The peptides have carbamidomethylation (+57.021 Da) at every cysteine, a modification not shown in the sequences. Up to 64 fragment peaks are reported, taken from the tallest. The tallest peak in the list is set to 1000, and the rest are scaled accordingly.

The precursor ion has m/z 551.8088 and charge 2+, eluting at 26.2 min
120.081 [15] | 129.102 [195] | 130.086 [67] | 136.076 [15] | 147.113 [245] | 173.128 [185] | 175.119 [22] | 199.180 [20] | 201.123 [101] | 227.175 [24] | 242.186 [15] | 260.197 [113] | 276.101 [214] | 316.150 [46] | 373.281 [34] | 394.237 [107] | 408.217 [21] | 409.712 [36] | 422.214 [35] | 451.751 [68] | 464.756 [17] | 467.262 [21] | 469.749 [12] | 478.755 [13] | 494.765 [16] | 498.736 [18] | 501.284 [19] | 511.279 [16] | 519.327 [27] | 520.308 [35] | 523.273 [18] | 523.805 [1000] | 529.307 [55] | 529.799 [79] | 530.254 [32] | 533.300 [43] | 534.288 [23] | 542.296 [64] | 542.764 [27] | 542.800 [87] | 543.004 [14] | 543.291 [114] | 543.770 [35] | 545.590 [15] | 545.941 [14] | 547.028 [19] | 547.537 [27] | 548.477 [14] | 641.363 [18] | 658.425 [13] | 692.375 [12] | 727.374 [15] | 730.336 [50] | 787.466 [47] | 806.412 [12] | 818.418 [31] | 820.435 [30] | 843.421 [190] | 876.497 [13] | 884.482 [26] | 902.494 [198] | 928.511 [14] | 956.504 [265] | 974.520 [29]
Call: TVDEREILK
ID confidence: 0.99
Could also be: n/a
Mods: none
Precursor error: +0.1 ppm
Backbone bonds with an ion: 7 of 8
Measured neutral mass: 1101.603 Da
Order not shown by the fragments: R5-E6
What each peak is: 129.102 [y1-H2O+], 130.086 [y1-NH3+], 147.113 [y1+], 173.128 [a2+], 199.180 [internal IL-CO], 201.123 [b2+], 227.175 [internal IL], 242.186 [y2-H2O+], 260.197 [y2+], 316.150 [b3+], 373.281 [y3+], 394.237 [y6++], 422.214 [b7++], 451.751 [y7++], 469.749 [b8-H2O++], 478.755 [b8++], 501.284 [y8++], 542.800 [precursor-H2O++], 543.291 [precursor-NH3++], 658.425 [y5+], 730.336 [b6+], 787.466 [y6+], 843.421 [b7+], 884.482 [y7-H2O+], 902.494 [y7+], 928.511 [a8+], 956.504 [b8+]

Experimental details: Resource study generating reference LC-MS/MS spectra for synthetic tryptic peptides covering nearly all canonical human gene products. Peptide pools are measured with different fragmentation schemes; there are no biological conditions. Conditions of this sample: run type: standard. Ions fragmented via HCD. The sample consists of synthetic peptides.